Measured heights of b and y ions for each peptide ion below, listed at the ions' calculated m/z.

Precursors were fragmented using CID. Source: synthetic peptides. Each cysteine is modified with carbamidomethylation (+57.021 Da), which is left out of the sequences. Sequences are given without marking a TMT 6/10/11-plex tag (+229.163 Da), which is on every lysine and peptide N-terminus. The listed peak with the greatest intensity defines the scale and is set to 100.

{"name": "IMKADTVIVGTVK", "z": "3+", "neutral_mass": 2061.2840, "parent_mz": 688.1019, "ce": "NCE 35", "peak_list": [[665.912,100,"b8²⁺"],[509.312,86,"b5²⁺"],[609.370,54,"b7²⁺"],[715.446,42,"b9²⁺"],[633.413,39,"y4"],[732.482,27,"y5"],[1045.682,19,"y8"],[376.276,18,"y1"],[743.957,17,"b10²⁺"],[559.836,14,"b6²⁺"],[845.566,14,"y6"],[860.526,11,"y12²⁺"],[475.344,10,"y2"],[795.006,10,"y11²⁺"],[576.392,9,"y3"],[944.634,8,"y7"],[1217.733,7,"b7"],[343.254,4,"b1"],[616.377,4,"y10²⁺"],[416.280,3,"b3²⁺"],[474.295,3,"b2"],[844.015,3,"b12²⁺"],[902.590,3,"b4"],[451.799,2,"b4²⁺"],[831.553,2,"b3"],[1017.617,2,"b5"],[523.345,1,"y8²⁺"],[1330.817,1,"b8"]]}

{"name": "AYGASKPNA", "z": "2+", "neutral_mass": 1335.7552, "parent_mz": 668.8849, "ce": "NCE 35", "peak_list": [[624.361,100,"b8²⁺"],[518.813,98,"b6²⁺"],[1036.562,56,"y8"],[873.499,43,"y7"],[301.151,37,"y3"],[464.271,23,"b2"],[745.441,21,"y5"],[592.329,19,"b4"],[521.292,14,"b3"],[816.478,10,"y6"],[679.361,9,"b5"],[658.409,7,"y4"],[567.340,4,"b7²⁺"],[437.253,2,"y7²⁺"]]}

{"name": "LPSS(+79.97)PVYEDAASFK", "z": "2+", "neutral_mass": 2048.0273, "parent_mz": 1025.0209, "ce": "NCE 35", "peak_list": [[1355.704,100,"y10"],[752.450,40,"y5"],[343.254,28,"b1"],[1159.583,21,"y8"],[996.520,16,"y7"],[1297.591,15,"b9"],[1706.788,15,"y13"],[867.477,14,"y6"],[610.376,12,"y3"],[1609.735,10,"y12"],[681.413,9,"y4"],[376.276,8,"y1"],[890.459,8,"b6"],[523.344,7,"y2"],[853.897,7,"y13²⁺"],[1182.565,7,"b8"],[1053.522,4,"b7"],[527.339,3,"b3"],[1439.666,3,"b11"],[440.307,2,"b2"],[678.356,2,"y10²⁺"],[1522.703,2,"y11"],[580.295,1,"y8²⁺"],[694.337,1,"b4"],[791.390,1,"b5"],[805.371,1,"y12²⁺"],[1258.652,1,"y9"],[1368.629,1,"b10"]]}

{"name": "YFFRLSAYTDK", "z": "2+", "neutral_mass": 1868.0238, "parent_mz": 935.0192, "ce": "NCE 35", "peak_list": [[1493.763,100,"b10"],[376.276,88,"y1"],[747.385,74,"b10²⁺"],[913.483,63,"y6"],[826.451,22,"y5"],[1026.567,20,"y7"],[843.471,17,"b4"],[1476.805,13,"y10"],[755.414,12,"y4"],[491.303,8,"y2"],[592.350,8,"y3"],[1114.625,8,"b7"],[540.302,7,"b2"],[687.370,7,"b3"],[689.871,6,"b9²⁺"],[738.906,6,"y10²⁺"],[1043.588,6,"b6"],[1277.688,6,"b8"],[393.234,5,"b1"],[956.556,4,"b5"],[1378.736,4,"b9"],[1329.736,3,"y9"],[557.816,2,"b7²⁺"],[1182.668,2,"y8"],[522.297,1,"b6²⁺"],[639.348,1,"b8²⁺"],[665.372,1,"y9²⁺"]]}

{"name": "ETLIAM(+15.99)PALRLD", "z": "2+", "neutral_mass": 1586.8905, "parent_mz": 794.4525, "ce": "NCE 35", "peak_list": [[727.934,100,"b11²⁺"],[671.392,97,"b10²⁺"],[686.429,67,"b4"],[757.466,57,"b5"],[684.404,50,"y6"],[573.345,49,"b3"],[904.501,47,"b6"],[902.476,31,"y8"],[359.213,28,"b1"],[460.260,23,"b2"],[1015.560,23,"y9"],[1229.692,23,"y11"],[831.439,12,"y7"],[1128.645,12,"y10"],[1072.591,7,"b8"],[1185.675,7,"b9"],[403.230,6,"y3"],[416.223,4,"y7²⁺"],[516.314,3,"y4"],[587.351,3,"y5"],[1341.776,2,"b10"],[247.129,1,"y2"],[342.706,1,"y6²⁺"],[1001.554,1,"b7"]]}

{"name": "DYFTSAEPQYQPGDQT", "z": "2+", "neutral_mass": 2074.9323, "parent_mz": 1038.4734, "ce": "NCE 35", "peak_list": [[517.225,100,"y5"],[1559.722,100,"b11"],[1043.488,75,"b7"],[914.446,55,"b6"],[1431.663,35,"b10"],[1162.501,21,"y10"],[645.284,19,"y6"],[843.409,13,"b5"],[756.377,12,"b4"],[655.329,10,"b3"],[1268.600,10,"b9"],[808.347,9,"y7"],[1320.570,6,"y12"],[345.197,5,"b1"],[508.260,5,"b2"],[1233.538,5,"y11"],[1421.618,4,"y13"],[1828.823,3,"b14"],[936.406,2,"y8"],[1140.541,1,"b8"],[1568.686,1,"y14"],[1731.750,1,"y15"]]}